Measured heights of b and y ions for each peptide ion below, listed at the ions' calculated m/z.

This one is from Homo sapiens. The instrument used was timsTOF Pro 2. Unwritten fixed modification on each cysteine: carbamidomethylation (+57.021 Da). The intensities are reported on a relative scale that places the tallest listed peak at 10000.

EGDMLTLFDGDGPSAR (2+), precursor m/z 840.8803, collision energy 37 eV
(302.098, 1941) b3
(333.188, 1578) y3
(430.241, 2532) y4
(433.139, 2795) b4
(487.262, 3652) y5
(546.223, 4507) b5
(602.289, 789) y6
(647.271, 4211) b6
(659.311, 2729) y7
(760.355, 5791) b7
(774.338, 9375) y8
(907.423, 1710) b8
(921.406, 10000) y9
(1022.450, 1448) b9
(1034.490, 4670) y10
(1079.471, 1415) b10
(1135.538, 5430) y11
(1194.498, 1644) b11
(1248.622, 1217) y12
(1251.520, 855) b12
(1435.605, 1316) b14

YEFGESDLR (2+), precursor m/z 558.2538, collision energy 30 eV
(288.203, 1350) y2
(293.113, 4766) b2
(403.230, 1312) y3
(440.182, 598) b3
(490.262, 2208) y4
(497.203, 701) b4
(619.305, 2000) y5
(626.246, 468) b5
(676.326, 6855) y6
(823.394, 10000) y7
(828.305, 935) b7
(952.437, 1364) y8

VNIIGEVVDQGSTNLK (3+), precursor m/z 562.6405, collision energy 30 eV
(310.174, 1591) y6(2+)
(327.203, 4700) b3
(374.203, 3462) y7(2+)
(374.240, 2120) y3
(431.717, 2227) y8(2+)
(440.287, 1025) b4
(475.287, 1555) y4
(497.308, 2297) b5
(530.785, 3391) y10(2+)
(562.320, 1237) y5
(595.307, 1802) y11(2+)
(619.341, 10000) y6
(626.351, 3923) b6
(680.359, 2581) y13(2+)
(725.419, 1166) b7
(747.400, 6079) y7
(824.488, 2297) b8
(862.427, 3462) y8
(939.515, 1343) b9
(961.495, 2473) y9
(1060.563, 424) y10
(1246.627, 1520) y12

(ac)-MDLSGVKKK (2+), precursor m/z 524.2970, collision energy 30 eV
(289.085, 2053) b2
(402.169, 2981) b3
(403.303, 3577) y3
(489.201, 2847) b4
(502.371, 3245) y4
(546.223, 3511) b5
(559.393, 4436) y5
(646.425, 10000) y6
(759.509, 3311) y7
(773.386, 3577) b7
(874.536, 7749) y8
(901.481, 662) b8

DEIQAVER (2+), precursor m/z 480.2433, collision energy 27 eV
(245.077, 1608) b2
(304.162, 1183) y2
(358.161, 1146) b3
(403.230, 1017) y3
(474.267, 5288) y4
(486.219, 1127) b4
(557.257, 462) b5
(602.326, 10000) y5
(656.325, 647) b6
(715.410, 4160) y6

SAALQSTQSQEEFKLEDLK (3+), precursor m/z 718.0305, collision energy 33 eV
(230.114, 2318) b3
(260.197, 1696) y2
(343.198, 837) b4
(375.224, 687) y3
(471.256, 1202) b5
(504.266, 1094) y4
(558.288, 2253) b6
(575.803, 3069) y9(2+)
(617.350, 1974) y5
(639.832, 1373) y10(2+)
(659.336, 493) b7
(683.348, 2683) y11(2+)
(745.445, 1116) y6
(747.378, 1824) y12(2+)
(787.394, 1566) b8
(797.902, 3347) y13(2+)
(824.912, 1309) b15(2+)
(841.418, 5303) y14(2+)
(874.427, 1008) b9
(889.434, 923) b16(2+)
(892.514, 815) y7
(905.447, 10000) y15(2+)
(946.947, 1846) b17(2+)
(961.989, 7554) y16(2+)
(997.508, 4099) y17(2+)
(1002.485, 1008) b10
(1021.556, 279) y8
(1150.599, 236) y9
(1365.690, 279) y11

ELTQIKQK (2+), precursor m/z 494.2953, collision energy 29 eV
(275.171, 4019) y2
(403.266, 10000) y3
(516.350, 1964) y4
(585.324, 5444) b5
(644.409, 4197) y5
(745.457, 8662) y6
(841.478, 5537) b7

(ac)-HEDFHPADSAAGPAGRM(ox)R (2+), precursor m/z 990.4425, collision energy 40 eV
(703.367, 3999) y6
(760.388, 3760) y7
(805.326, 3921) b6
(831.425, 1840) y8
(989.495, 3999) y10
(991.390, 3999) b8
(1149.460, 10000) b10
(1277.518, 2000) b12